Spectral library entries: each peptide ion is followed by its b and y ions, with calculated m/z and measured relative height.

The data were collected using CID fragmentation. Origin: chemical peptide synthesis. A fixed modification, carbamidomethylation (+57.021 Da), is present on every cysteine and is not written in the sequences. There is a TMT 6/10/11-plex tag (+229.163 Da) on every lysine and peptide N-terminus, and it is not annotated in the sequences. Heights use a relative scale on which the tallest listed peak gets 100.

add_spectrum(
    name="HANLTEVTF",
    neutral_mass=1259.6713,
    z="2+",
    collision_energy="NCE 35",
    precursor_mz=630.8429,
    moz=np.array([267.134, 333.200, 366.202, 367.229, 383.724, 438.266, 448.245, 495.245, 497.780, 548.303, 552.309, 596.293, 665.393, 766.441, 895.484, 994.552]),
    height=np.array([16, 1, 3, 1, 3, 2, 65, 2, 81, 100, 2, 2, 6, 7, 17, 37]),
    annotation=["y2", "b4^2", "y3", "b1", "b5^2", "b2", "b6^2", "y4", "b7^2", "b8^2", "b3", "y5", "b4", "b5", "b6", "b7"]
)

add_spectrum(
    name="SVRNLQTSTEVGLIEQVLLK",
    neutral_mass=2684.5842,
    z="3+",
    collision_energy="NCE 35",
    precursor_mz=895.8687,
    moz=np.array([343.711, 376.276, 464.282, 489.360, 514.806, 558.322, 572.372, 602.444, 608.846, 673.367, 686.415, 701.512, 722.901, 735.461, 751.412, 785.984, 799.499, 807.954, 829.571, 864.496, 880.024, 927.557, 929.018, 944.054, 958.613, 993.047, 1000.596, 1028.605, 1042.581, 1057.617, 1071.698, 1099.123, 1115.637, 1135.668, 1155.665, 1184.782, 1216.685, 1241.803, 1340.871, 1345.727, 1444.796, 1501.817, 1614.901, 1727.985, 1857.028]),
    height=np.array([2, 32, 1, 35, 1, 2, 2, 50, 4, 25, 1, 27, 29, 1, 44, 3, 7, 50, 23, 70, 3, 3, 56, 2, 38, 83, 1, 9, 100, 1, 19, 79, 2, 2, 56, 4, 2, 11, 3, 6, 6, 4, 4, 2, 1]),
    annotation=["b4^2", "y1", "b6^2", "y2", "b7^2", "b8^2", "b3", "y3", "b9^2", "b10^2", "b4", "y4", "b11^2", "y11^2", "b12^2", "y12^2", "b5", "b13^2", "y5", "b14^2", "y14^2", "b6", "b15^2", "y15^2", "y6", "b16^2", "y16^2", "b7", "b17^2", "y17^2", "y7", "b18^2", "b8", "y18^2", "b19^2", "y8", "b9", "y9", "y10", "b10", "b11", "b12", "b13", "b14", "b15"]
)

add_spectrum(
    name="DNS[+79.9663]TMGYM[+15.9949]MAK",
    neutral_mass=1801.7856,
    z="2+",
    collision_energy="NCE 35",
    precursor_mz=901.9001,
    moz=np.array([345.197, 376.276, 444.730, 447.313, 459.240, 473.240, 538.761, 578.353, 589.284, 626.238, 672.784, 725.389, 727.286, 729.805, 858.327, 888.452, 915.348, 945.474, 1076.514, 1078.411, 1177.562, 1225.447, 1344.560, 1356.487, 1427.524, 1458.603]),
    height=np.array([38, 52, 6, 21, 22, 100, 4, 10, 2, 6, 46, 23, 6, 27, 72, 10, 4, 32, 21, 22, 53, 6, 11, 7, 12, 22]),
    annotation=["b1", "y1", "y5^2", "y2", "b2", "y6^2", "y7^2", "y3", "y8^2", "b3", "y9^2", "y4", "b4", "y10^2", "b5", "y5", "b6", "y6", "y7", "b7", "y8", "b8", "y9", "b9", "b10", "y10"]
)